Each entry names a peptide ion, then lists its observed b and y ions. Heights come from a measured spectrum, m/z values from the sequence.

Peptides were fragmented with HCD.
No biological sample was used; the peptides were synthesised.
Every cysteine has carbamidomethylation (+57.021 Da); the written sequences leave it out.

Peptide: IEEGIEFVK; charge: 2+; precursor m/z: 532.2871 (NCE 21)
147.113	4	y1
243.134	72	b2
246.181	1	y2
372.177	9	b3
393.250	3	y3
429.198	2	b4
475.745	2	y8(2+)
522.292	8	y4
542.282	3	b5
635.376	2	y5
671.325	1	b6
692.398	21	y6
821.440	100	y7
917.461	3	b8
950.483	28	y8

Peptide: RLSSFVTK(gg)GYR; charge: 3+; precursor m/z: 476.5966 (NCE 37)
175.119	21	y1
270.192	2	b2
319.174	2	y4(2+)
338.182	9	y2
357.224	3	b3
369.698	4	y5(2+)
395.204	72	y3
444.257	53	b4
591.325	100	b5
637.342	34	y4
690.393	20	b6
738.389	83	y5
791.441	8	b7
837.458	13	y6

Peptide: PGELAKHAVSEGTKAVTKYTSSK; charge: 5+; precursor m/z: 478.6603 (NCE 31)
147.113	51	y1
155.081	45	b2
234.145	32	y2
284.124	49	b3
293.148	24	y5(2+)
321.177	53	y3
367.203	15	b7(2+)
371.549	10	y10(3+)
397.208	32	b4
402.722	33	b8(2+)
407.719	13	y7(2+)
422.225	100	y4
424.238	37	y12(3+)
452.256	33	b9(2+)
468.245	28	b5
492.772	42	y9(2+)
495.772	14	b10(2+)
496.263	33	y14(3+)
525.954	14	b16(3+)
552.965	19	y16(3+)
556.819	24	y10(2+)
560.293	23	b11(2+)
585.288	98	y5
588.804	15	b12(2+)
596.340	42	b6
598.651	53	y17(3+)
602.335	28	b18(3+)
635.854	43	y12(2+)
639.328	26	b13(2+)
665.029	18	y19(3+)
700.375	20	y13(2+)
702.723	22	y20(3+)
713.383	24	y6
743.891	87	y14(2+)
793.425	16	y15(2+)
814.430	25	y7
828.944	14	y16(2+)

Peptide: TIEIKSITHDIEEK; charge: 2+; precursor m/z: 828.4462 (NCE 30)
147.113	15	y1
215.139	68	b2
276.155	22	y2
344.182	100	b3
405.198	12	y3
457.266	18	b4
518.282	22	y4
536.269	3	y9(2+)
569.809	16	b10(2+)
585.361	3	b5
600.317	20	y10(2+)
626.351	5	b11(2+)
633.309	18	y5
656.859	34	y11(2+)
672.393	14	b6
690.872	9	b12(2+)
721.380	34	y12(2+)
755.393	22	b13(2+)
770.368	20	y6
777.922	6	y13(2+)
871.416	41	y7
886.524	4	b8
984.500	17	y8
1023.583	4	b9
1071.532	100	y9
1138.610	14	b10
1199.627	53	y10
1251.694	9	b11
1312.711	20	y11
1380.737	13	b12
1441.753	21	y12
1509.780	4	b13

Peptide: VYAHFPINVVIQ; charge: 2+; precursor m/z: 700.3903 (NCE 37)
147.076	100	y1
260.160	55	y2
263.139	3	b2
334.176	1	b3
359.229	1	y3
414.724	2	b7(2+)
471.235	37	b4
471.745	22	b8(2+)
521.279	6	b9(2+)
618.303	86	b5
715.356	5	b6
828.440	15	b7
942.483	63	b8
1041.552	40	b9
1140.620	12	b10

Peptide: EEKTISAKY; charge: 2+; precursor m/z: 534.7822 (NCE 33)
182.081	100	y1
259.092	14	b2
310.176	86	y2
381.213	15	y3
387.187	16	b3
405.740	37	y7(2+)
444.245	31	b8(2+)
468.245	93	y4
488.235	23	b4
581.329	43	y5
682.377	65	y6
688.351	12	b6
759.388	47	b7
810.472	37	y7
887.483	21	b8

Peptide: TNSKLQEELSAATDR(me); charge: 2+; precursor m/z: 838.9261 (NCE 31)
189.135	31	y1
216.098	19	b2
303.130	17	b3
405.209	12	y3
431.225	15	b4
476.246	11	y4
544.309	42	b5
547.283	12	y5
634.315	36	y6
672.367	15	b6
687.865	31	y12(2+)
731.381	50	y13(2+)
747.400	31	y7
788.402	10	y14(2+)
801.410	10	b7
876.442	43	y8
930.453	4	b8
1005.485	66	y9
1043.537	4	b9
1133.543	97	y10
1246.627	100	y11
1461.754	9	y13
1488.718	4	b14

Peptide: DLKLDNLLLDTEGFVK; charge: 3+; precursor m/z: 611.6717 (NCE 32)
147.113	6	y1
229.118	9	b2
246.181	9	y2
350.187	4	b6(2+)
357.213	3	b3
393.250	6	y3
406.729	3	b7(2+)
450.271	19	y4
454.740	2	y8(2+)
470.297	6	b4
579.314	11	y5
585.324	11	b5
680.361	37	y6
699.367	56	b6
795.388	90	y7
812.451	64	b7
908.472	100	y8
925.535	18	b8
1021.556	13	y9

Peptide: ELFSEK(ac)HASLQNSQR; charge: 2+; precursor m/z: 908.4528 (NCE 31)
175.119	10	y1
243.134	25	b2
390.210	19	y3
477.234	6	b4
504.252	25	y4
520.765	11	y9(2+)
605.818	24	y10(2+)
632.311	23	y5
670.339	9	y11(2+)
713.855	30	y12(2+)
745.395	19	y6
787.390	37	y13(2+)
832.427	77	y7
903.464	95	y8
913.441	21	b7
984.479	16	b8
1040.523	100	y9
1210.629	34	y10
1339.671	8	y11
1426.703	26	y12

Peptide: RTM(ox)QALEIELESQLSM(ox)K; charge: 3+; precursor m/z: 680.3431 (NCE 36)
147.113	16	y1
267.129	8	b4(2+)
294.148	13	y2
302.647	20	b5(2+)
359.189	7	b6(2+)
381.180	29	y3
405.191	2	b3
423.711	12	b7(2+)
476.244	2	y8(2+)
480.253	6	b8(2+)
494.264	14	y4
533.250	13	b4
544.774	3	b9(2+)
604.287	38	b5
622.323	6	y5
709.355	25	y6
717.371	32	b6
838.398	21	y7
846.414	100	b7
951.482	18	y8
959.498	20	b8
1080.524	7	y9
1088.541	35	b9
1201.625	2	b10